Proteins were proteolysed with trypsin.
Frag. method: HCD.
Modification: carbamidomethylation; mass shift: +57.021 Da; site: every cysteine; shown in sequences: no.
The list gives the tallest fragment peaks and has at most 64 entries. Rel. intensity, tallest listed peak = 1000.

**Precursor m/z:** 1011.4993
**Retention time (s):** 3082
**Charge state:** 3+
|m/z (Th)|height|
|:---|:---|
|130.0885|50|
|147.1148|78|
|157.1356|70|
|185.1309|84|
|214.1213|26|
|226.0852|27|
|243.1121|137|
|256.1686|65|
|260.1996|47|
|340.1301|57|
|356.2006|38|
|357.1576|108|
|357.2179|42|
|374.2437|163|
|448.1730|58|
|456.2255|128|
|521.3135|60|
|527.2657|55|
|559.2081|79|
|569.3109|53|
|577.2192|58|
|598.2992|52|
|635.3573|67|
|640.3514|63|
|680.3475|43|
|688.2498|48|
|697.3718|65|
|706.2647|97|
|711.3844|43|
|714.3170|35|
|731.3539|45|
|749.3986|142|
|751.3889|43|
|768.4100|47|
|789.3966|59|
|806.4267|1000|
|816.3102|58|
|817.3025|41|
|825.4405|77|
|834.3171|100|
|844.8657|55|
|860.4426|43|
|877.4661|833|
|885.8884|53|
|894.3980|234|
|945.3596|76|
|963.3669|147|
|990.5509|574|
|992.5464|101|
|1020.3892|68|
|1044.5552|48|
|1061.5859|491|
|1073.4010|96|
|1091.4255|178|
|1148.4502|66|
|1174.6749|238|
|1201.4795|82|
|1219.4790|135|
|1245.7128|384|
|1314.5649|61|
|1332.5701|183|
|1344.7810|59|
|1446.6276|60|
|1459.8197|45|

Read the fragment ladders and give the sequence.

The 3+ precursor ion, m/z 1011.4993, has neutral mass 3031.476 Da.

For the y series, read from the C-terminus and start from water plus a proton (19.018):
y1 147.1148: +128.0970 = K
y2 260.1996: +113.0848 = L/I
y3 374.2437: +114.0441 = N
y4 521.3135: +147.0698 = F
y5 635.3573: +114.0438 = N
y6 749.3986: +114.0413 = N
y7 806.4267: +57.0281 = G
y8 877.4661: +71.0394 = A
y9 990.5509: +113.0848 = L/I
y10 1061.5859: +71.0350 = A
y11 1174.6749: +113.0890 = L/I
y12 1245.7128: +71.0379 = A
y13 1344.7810: +99.0682 = V
Gap between the last y ion and the whole peptide (MH+): 1687.70 = a gap that this step does not resolve

b ladder, read from the N-terminal end, beginning with a proton (1.007):
b ion 448.1730: +447.1657 = a gap that this step does not resolve
b ion 577.2192: +129.0462 = E
b ion 706.2647: +129.0455 = E
b ion 834.3171: +128.0524 = Q
b ion 963.3669: +129.0498 = E
b ion 1020.3892: +57.0223 = G
b ion 1091.4255: +71.0363 = A
b ion 1148.4502: +57.0247 = G
b ion 1219.4790: +71.0288 = A
b ion 1332.5701: +113.0911 = L/I
b ion 1446.6276: +114.0575 = N

Joining the ladders at b 1446.6276 and y 1344.7810: 242.08 = possibly N + Q

Partial sequence: [447.1657 Da]EEQEGAGALN[242.08 Da]VALALAGNNFNLK. Leu and Ile weigh the same, so both are written L.

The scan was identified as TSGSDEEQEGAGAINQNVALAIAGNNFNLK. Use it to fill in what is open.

447.1657: TSGSD, 447.160 by calculation
242.08: QN, 242.102 by calculation
The whole peptide comes to 3031.448 Da, against 3031.476 measured.

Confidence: secure
Interpreted peaks: 130.0885 y1-NH3 | 147.1148 y1 | 157.1356 internal-AI-CO | 185.1309 internal-AI | 214.1213 internal-NV | 243.1121 internal-NQ | 256.1686 internal-ALA | 260.1996 y2 | 356.2006 internal-INQ | 357.1576 internal-NQN | 357.2179 y3-NH3 | 374.2437 y3 | 448.1730 b5 | 456.2255 internal-NQNV | 521.3135 y4 | 559.2081 b6-H2O | 577.2192 b6 | 635.3573 y5 | 688.2498 b7-H2O | 706.2647 b7 | 749.3986 y6 | 789.3966 y7-NH3 | 806.4267 y7 | 816.3102 b8-H2O | 817.3025 b8-NH3 | 834.3171 b8 | 860.4426 y8-NH3 | 877.4661 y8 | 945.3596 b9-H2O | 963.3669 b9 | 990.5509 y9 | 1020.3892 b10 | 1044.5552 y10-NH3 | 1061.5859 y10 | 1091.4255 b11 | 1148.4502 b12 | 1174.6749 y11 | 1201.4795 b13-H2O | 1219.4790 b13 | 1245.7128 y12 | 1314.5649 b14-H2O | 1332.5701 b14 | 1344.7810 y13 | 1446.6276 b15